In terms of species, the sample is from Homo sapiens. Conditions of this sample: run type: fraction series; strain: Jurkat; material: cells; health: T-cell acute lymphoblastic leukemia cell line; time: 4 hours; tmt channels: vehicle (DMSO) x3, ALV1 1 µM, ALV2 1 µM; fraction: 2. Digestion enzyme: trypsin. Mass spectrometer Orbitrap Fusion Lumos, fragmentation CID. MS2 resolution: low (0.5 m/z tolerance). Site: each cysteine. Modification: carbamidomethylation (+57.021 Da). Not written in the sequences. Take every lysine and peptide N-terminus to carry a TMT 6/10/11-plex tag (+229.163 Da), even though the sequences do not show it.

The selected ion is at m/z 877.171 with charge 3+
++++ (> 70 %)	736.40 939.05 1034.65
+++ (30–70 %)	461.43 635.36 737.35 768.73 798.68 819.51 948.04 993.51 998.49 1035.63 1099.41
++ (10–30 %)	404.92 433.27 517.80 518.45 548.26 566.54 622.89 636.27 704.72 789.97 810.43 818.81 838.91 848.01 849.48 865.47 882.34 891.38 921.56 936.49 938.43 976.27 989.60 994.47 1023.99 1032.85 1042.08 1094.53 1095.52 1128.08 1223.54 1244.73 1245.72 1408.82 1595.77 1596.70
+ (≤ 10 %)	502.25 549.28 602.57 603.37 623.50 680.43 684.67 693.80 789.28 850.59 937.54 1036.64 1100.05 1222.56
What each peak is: 404.92: b5 2+, 433.27: y2, 461.43: b6 2+, 517.80: b7 2+, 548.26: y3, 566.54: b8 2+, 622.89: b9 2+, 635.36: y4, 636.27: y4 iso1, 680.43: b4, 693.80: y11 2+, 704.72: b10 2+, 736.40: y5, 737.35: y5 iso1, 768.73: b11 2+, 798.68: y13 2+, 810.43: b12-NH3 2+ or b12-H2O 2+, 818.81: b12 2+, 849.48: y6, 850.59: y6 iso1, 891.38: b14 2+, 921.56: b6, 936.49: y7, 937.54: y7 iso1, 939.05: b15-H2O 2+ or b15-NH3 2+, 948.04: b15 2+, 993.51: y8, 994.47: y8 iso1, 998.49: b16 2+, 1034.65: b7, 1035.63: b7 iso1, 1042.08: b17 2+, 1094.53: y9, 1095.52: y9 iso1, 1099.41: b18 2+, 1128.08: b19 2+, 1222.56: y10, 1244.73: b9, 1245.72: b9 iso1, 1595.77: y13
Leading candidate: LHSLQLLPIYQTGSLTSDGK - near certain
Chemical formula: C113[13C]8H199N27[15N]2O35
Monoisotopic mass: 2628.4892 Da
Intensity explained: 76%
Bonds covered: 16 of 19
Protein: BLOC-2 complex member HPS3 (HPS3, Q969F9)
Position in protein: 312-331
Species: Homo sapiens
Measured neutral mass: 2628.491 Da
Order taken from the database: L1-L4